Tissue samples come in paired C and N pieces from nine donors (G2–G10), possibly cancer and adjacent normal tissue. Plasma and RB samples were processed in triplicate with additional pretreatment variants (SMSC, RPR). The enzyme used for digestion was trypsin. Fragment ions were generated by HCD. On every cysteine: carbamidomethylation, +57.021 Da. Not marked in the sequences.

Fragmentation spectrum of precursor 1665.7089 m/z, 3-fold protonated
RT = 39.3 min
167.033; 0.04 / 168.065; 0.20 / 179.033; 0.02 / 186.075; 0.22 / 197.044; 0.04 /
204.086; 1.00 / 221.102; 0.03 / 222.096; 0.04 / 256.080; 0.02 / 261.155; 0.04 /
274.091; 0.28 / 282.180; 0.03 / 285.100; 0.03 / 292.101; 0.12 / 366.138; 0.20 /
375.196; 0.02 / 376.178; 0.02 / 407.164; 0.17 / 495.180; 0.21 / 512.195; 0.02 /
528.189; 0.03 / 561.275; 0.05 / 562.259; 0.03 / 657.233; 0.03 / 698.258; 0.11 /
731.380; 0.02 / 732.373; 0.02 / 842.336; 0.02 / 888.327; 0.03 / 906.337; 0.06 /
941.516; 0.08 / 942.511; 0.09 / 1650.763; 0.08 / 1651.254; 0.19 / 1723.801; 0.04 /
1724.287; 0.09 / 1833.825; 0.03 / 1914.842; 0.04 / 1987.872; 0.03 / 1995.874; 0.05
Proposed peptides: no peptide assigned